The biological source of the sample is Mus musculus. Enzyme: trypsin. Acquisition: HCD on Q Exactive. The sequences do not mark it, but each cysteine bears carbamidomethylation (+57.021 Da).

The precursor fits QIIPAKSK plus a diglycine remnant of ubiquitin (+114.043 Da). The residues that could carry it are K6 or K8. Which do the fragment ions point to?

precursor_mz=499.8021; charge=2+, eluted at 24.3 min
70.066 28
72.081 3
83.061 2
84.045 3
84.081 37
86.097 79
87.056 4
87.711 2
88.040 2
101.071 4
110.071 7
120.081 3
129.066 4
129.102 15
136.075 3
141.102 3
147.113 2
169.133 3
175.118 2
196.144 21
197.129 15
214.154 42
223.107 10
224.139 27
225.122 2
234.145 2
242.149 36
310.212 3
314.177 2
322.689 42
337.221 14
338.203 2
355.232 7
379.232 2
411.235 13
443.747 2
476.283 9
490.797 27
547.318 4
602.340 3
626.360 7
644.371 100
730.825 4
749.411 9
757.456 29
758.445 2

Supporting ion data: y1 at 147.113 and y2 at 234.145. Fit: K6, not K8. QIIPAK[GG]SK, modified at K6.

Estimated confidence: firm, 99%
Fragment ions:
y1: 147.113
y2: 234.145
y3: 476.283
y4: 547.318
y5: 644.371
y5++: 322.689
y6: 757.456
y6++: 379.232
b2: 242.149
b3: 355.232
y1-H2O: 129.102
y5-H2O: 626.360
y5-NH3++: 314.177
b2-H2O: 224.139
b2-NH3: 225.122
b3-H2O: 337.221
a1: 101.071
a2: 214.154
parent-H2O++: 490.797
internal-PAK[GG]: 411.235
imm. P: 70.066
imm. Q-NH3: 84.045
imm. K-NH3: 84.081
imm. L/I: 86.097